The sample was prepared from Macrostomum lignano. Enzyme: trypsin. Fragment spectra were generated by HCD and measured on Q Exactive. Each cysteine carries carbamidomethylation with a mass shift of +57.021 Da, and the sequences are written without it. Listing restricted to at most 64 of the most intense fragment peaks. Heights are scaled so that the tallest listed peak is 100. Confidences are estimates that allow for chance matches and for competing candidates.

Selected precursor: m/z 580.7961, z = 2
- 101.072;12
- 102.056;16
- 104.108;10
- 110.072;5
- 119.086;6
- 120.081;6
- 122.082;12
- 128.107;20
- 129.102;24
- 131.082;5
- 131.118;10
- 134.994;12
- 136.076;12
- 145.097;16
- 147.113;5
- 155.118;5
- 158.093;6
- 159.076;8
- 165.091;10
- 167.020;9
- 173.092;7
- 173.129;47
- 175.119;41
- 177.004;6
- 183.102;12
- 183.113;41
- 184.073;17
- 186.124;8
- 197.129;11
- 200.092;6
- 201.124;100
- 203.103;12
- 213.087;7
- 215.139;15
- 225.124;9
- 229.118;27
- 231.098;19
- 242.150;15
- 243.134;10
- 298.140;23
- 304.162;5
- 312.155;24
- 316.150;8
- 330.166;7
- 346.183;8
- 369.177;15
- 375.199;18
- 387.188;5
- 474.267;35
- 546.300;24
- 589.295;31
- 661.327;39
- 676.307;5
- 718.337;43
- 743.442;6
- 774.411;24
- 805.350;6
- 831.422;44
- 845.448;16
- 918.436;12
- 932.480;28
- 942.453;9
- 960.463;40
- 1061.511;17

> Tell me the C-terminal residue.
Arginine, symbol R.

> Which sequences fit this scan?
VTELEDVAER - 0.99

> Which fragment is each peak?
102.06 imm E | 158.09 y1-NH3 | 173.13 a2 | 175.12 y1 | 183.11 b2-H2O | 201.12 b2 | 203.10 TE-CO internal | 213.09 TE-H2O internal | 215.14 EL-CO internal | 225.12 EL-H2O internal | 231.10 TE internal | 243.13 EL internal | 304.16 y2 | 312.16 b3-H2O | 330.17 b3 | 375.20 y3 | 474.27 y4 | 589.30 y5 | 718.34 y6 | 831.42 y7 | 942.45 y8-H2O | 960.46 y8 | 1061.51 y9

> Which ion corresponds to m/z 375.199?
The peak at m/z 375.199 is the ion y3, which here means the last 3 residues (AER), charge 1+.